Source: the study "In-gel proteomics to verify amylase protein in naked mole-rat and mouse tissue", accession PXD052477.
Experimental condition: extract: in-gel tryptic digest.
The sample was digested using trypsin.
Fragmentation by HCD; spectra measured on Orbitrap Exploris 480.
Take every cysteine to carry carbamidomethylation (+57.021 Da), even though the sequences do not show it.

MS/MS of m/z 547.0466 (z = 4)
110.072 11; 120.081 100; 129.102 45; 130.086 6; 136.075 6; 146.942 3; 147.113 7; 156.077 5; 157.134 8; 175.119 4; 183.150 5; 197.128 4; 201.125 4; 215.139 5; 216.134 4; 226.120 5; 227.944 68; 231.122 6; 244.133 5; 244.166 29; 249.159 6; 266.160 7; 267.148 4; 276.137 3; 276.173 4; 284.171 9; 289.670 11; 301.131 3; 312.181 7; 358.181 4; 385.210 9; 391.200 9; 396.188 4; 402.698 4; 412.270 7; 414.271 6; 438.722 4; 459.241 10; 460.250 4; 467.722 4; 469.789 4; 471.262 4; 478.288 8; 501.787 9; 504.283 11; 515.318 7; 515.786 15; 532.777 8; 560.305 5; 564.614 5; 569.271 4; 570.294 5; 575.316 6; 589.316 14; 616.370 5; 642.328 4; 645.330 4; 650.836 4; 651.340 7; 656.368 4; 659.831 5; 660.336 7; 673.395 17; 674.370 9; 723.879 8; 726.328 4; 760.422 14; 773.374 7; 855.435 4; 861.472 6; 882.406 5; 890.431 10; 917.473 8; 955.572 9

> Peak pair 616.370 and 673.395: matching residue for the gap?
Peak-to-peak difference 57.025; matches glycine (G), residue mass 57.021.

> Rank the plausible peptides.
SKTKDPM[+15.9949]IIFFTSGTTGLPK
Confidence: near certain, 99%

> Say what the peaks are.
F immonium at 120.081, y1-H2O at 129.102, y1-NH3 at 130.086, y1 at 147.113, b2 at 216.134, y2 at 244.166, y5-H2O++ at 249.159, int PM[+15.9949]I at 358.181, b7++ at 402.698, y4 at 414.271, b8++ at 459.241, int PM[+15.9949]II at 471.262, y5 at 515.318, b9++ at 515.786, b5 at 560.305, b10++ at 589.316, y6 at 616.370, y7-NH3 at 656.368, y7 at 673.395, y8 at 760.422, y9 at 861.472, b8 at 917.473

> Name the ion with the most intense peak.
The annotation at m/z 120.081 is F immonium, which stands for the immonium ion of phenylalanine.

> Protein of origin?
medium-chain acyl-CoA ligase (Acsm1, A0AAX6PPW5, Heterocephalus glaber), residues 215 to 234.

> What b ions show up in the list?
b2, b5, b7, b8, b9 and b10.

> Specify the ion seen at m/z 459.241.
It is b8++ at m/z 459.241: the first 8 residues (SKTKDPMI), charge 2+.